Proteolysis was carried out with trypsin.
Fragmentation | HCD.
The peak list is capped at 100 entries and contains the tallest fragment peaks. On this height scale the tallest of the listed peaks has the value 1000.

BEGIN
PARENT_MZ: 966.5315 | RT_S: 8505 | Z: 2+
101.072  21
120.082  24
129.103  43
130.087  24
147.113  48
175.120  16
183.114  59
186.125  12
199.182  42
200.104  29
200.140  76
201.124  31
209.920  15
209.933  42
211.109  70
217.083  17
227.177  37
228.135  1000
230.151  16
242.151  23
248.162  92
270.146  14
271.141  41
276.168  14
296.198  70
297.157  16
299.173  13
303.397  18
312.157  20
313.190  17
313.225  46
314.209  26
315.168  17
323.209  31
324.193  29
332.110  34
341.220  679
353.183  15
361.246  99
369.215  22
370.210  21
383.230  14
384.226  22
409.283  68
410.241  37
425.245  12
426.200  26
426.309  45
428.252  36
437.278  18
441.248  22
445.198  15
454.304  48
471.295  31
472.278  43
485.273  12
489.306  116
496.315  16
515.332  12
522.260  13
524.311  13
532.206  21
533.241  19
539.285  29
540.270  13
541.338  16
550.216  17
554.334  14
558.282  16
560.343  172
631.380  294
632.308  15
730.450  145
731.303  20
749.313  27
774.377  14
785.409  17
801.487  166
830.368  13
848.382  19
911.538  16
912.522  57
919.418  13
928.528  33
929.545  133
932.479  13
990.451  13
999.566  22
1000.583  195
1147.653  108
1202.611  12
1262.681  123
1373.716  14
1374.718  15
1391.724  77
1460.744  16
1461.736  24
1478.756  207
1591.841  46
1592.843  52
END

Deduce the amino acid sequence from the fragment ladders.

With a charge of 2+, the precursor at m/z 966.5315 amounts to 1931.048 Da as a neutral molecule.

y series, C-terminal end first, starting from the mass of water plus a proton (19.018):
y1 147.113: +128.095 = K
y2 248.162: +101.049 = T
y3 361.246: +113.084 = L/I
y4 489.306: +128.060 = Q
y5 560.343: +71.037 = A
y6 631.380: +71.037 = A
y7 730.450: +99.070 = V
y8 801.487: +71.037 = A
y9 929.545: +128.058 = Q
y10 1000.583: +71.038 = A
y11 1147.653: +147.070 = F
y12 1262.681: +115.028 = D
y13 1391.724: +129.043 = E
y14 1478.756: +87.032 = S
y15 1591.841: +113.085 = L/I
From the last y ion to the whole peptide (MH+): 340.21 = an unread stretch

b ladder as read from the N-terminus, with a proton (1.007) as the base:
b2 228.135: +227.128 = a gap consistent with A + R, or L/I + N, or Q + V
b3 341.220: +113.085 = L/I
b4 454.304: +113.084 = L/I
b5 541.338: +87.034 = S
b7 785.409: +244.071 = a gap consistent with D + E, or M(+15.99) + P
b8 932.479: +147.070 = F
b? 1202.611: +270.132 = a gap consistent with N + R

Combined: (227.128 Da)LLSEDFAQAVAAQLTK. These steps give only the mass of each gap. I and L are not distinguished.

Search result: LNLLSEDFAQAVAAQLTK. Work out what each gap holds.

LN weighs 227.127, for the gap of 227.128.
Total: 1931.036 Da calculated, 1931.048 Da from the precursor.

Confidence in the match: near certain
Ion assignments:
147.113,y1
248.162,y2
361.246,y3
489.306,y4
560.343,y5
631.380,y6
730.450,y7
801.487,y8
929.545,y9
1000.583,y10
1147.653,y11
1262.681,y12
1391.724,y13
1478.756,y14
1591.841,y15
228.135,b2
341.220,b3
454.304,b4
541.338,b5
785.409,b7
932.479,b8
1202.611,b11
129.103,y1-H2O
130.087,y1-NH3
230.151,y2-H2O
471.295,y4-H2O
472.278,y4-NH3
911.538,y9-H2O
912.522,y9-NH3
1373.716,y13-H2O
1460.744,y14-H2O
1461.736,y14-NH3
211.109,b2-NH3
323.209,b3-H2O
324.193,b3-NH3
437.278,b4-NH3
524.311,b5-NH3
200.140,a2
313.225,a3
426.309,a4
183.114,internal LS-H2O
199.182,internal LL-CO
200.104,internal AQ
201.124,internal LS
217.083,internal SE
227.177,internal LL
242.151,internal QL
271.141,internal AQA
296.198,internal LLS-H2O
299.173,internal QAV
313.190,internal AQL
314.209,internal LLS
332.110,internal SED
370.210,internal AQAV
384.226,internal AAQL
428.252,internal NLLS
445.198,internal LSED
101.072,Q immonium
120.082,F immonium
1374.718,y13-H2O isotope
1592.843,y15 isotope